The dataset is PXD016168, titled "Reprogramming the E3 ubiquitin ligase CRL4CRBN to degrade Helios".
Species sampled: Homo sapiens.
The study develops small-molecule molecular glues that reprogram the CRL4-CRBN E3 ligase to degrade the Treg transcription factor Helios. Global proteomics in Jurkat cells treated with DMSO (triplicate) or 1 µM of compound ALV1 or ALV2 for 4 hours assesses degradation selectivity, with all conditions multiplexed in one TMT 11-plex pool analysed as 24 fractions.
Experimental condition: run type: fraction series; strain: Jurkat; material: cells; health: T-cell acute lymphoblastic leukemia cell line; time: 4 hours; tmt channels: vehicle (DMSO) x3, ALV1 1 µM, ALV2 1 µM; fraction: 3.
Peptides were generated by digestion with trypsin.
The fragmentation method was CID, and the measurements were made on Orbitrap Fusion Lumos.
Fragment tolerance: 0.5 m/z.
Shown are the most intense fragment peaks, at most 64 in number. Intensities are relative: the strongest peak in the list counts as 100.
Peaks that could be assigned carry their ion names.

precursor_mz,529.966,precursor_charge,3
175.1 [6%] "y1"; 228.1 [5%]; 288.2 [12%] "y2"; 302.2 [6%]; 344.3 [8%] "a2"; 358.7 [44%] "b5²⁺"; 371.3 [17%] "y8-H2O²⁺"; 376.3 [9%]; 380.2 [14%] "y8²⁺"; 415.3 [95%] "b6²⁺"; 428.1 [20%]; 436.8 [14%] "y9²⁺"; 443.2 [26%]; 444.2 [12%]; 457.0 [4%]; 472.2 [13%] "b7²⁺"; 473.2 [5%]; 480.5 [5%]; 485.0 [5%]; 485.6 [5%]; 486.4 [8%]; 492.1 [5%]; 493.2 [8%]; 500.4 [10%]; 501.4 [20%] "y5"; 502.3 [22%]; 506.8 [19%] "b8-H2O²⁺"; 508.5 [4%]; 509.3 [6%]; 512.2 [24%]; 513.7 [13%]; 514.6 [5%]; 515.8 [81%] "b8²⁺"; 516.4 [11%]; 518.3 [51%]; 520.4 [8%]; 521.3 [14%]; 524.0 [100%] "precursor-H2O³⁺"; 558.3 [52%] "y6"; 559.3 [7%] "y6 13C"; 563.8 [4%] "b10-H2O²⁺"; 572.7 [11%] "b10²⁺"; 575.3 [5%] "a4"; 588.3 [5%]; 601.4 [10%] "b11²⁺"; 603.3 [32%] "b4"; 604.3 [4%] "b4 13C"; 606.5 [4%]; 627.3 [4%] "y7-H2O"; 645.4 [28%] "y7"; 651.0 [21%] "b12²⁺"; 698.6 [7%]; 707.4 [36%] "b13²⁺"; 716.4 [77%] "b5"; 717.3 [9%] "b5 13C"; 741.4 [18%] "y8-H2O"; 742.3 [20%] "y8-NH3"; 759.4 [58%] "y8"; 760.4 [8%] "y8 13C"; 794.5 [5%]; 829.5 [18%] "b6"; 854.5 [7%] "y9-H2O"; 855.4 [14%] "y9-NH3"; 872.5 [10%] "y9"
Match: [TMT6plex]-AAC[Carbamidomethyl]ALLNSGGGVIR
Estimated confidence: secure, 99%
Chemical formula: C64[13C]4H119N20[15N]O20S | Intensity explained: 74% | Bonds covered: 10 of 13 | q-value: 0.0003 | Protein: Schlafen family member 11 (SLFN11, Q7Z7L1) | Location: 49-62 | Observed mass: 1586.876 Da | Residues the ladder does not order: A1-A4